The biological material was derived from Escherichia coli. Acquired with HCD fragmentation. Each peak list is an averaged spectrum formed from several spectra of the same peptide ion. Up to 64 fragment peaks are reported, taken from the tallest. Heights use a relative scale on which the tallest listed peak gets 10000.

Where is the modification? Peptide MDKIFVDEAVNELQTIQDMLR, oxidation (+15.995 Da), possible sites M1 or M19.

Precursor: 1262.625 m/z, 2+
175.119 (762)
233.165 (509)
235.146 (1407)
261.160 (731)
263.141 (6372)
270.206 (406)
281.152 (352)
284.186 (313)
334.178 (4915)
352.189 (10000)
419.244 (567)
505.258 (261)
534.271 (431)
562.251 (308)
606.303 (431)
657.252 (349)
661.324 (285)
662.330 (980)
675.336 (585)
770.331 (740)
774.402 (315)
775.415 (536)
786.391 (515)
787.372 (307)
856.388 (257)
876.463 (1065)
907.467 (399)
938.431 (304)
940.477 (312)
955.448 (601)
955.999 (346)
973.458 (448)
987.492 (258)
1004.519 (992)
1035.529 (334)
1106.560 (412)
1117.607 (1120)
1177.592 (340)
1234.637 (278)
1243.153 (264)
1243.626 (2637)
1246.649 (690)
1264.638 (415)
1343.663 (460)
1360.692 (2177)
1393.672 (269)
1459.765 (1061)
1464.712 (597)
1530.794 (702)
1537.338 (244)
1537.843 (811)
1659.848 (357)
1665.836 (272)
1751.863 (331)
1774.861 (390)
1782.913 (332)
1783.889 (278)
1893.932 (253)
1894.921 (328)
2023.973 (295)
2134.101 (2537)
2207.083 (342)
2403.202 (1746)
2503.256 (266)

The site is M1, and the peptide is written M[Oxidation]DKIFVDEAVNELQTIQDMLR. Putting the modification on M1 matches y9 at 1117.607, y11 at 1360.692 and y18 at 2134.101; putting it on M19 does not.

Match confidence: 0.99
Matched peaks: 2134.101 y18, 1360.692 y11, 1117.607 y9, 876.463 y7, 1459.765 y12, 1004.519 y8, 662.330 y5, 175.119 y1, 1530.794 y13, 1246.649 y10, 419.244 y3, 775.415 y6, 1343.663 y11-NH3, 534.271 y4, 1774.861 y15, 1659.848 y14, 987.492 y8-NH3